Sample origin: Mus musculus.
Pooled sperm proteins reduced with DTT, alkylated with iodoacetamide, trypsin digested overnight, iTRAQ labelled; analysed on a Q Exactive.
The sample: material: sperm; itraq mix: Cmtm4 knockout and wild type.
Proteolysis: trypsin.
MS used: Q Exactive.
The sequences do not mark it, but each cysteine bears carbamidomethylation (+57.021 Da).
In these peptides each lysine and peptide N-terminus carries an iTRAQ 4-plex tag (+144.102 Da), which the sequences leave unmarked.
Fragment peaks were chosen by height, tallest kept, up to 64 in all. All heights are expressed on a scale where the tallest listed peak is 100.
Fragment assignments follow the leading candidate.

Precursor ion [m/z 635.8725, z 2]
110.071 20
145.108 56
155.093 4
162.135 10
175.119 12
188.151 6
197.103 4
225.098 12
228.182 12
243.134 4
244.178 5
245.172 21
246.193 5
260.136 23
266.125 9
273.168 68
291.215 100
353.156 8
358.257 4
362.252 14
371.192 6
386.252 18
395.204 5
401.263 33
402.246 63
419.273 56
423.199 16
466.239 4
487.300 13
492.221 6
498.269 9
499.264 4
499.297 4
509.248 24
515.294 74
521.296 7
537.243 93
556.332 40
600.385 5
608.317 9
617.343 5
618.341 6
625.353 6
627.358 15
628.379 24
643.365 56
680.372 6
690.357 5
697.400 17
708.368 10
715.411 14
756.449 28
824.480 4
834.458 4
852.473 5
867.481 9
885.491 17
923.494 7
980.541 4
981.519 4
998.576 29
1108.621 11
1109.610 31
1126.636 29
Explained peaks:
  291.215 y1
  419.273 y2
  556.332 y3
  643.365 y4
  756.449 y5
  885.491 y6
  998.576 y7
  273.168 b1
  386.252 b2
  515.294 b3
  628.379 b4
  715.411 b5
  852.473 b6
  401.263 y2-H2O
  402.246 y2-NH3
  625.353 y4-H2O
  867.481 y6-H2O
  498.269 b3-NH3
  697.400 b5-H2O
  834.458 b6-H2O
  245.172 a1
  358.257 a2
  487.300 a3
  600.385 a4
  824.480 a6
  627.358 precursor-NH3(2+)
  197.103 SH-CO internal
  225.098 SH internal
  243.134 LE internal
  266.125 HQ internal
  353.156 SHQ internal
  466.239 ISHQ internal
  110.071 H immonium
  145.108 intact tag
Peptide candidates:
- QLEISHQK (near certain, 99%)
Chemical formula: C50[13C]6H95N15[15N]2O16
Calculated mass: 1269.7285 Da
Bond coverage: 7 of 7
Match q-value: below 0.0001
Species: Mus musculus
Precursor neutral mass: 1269.730 Da
Order not shown by the fragments: none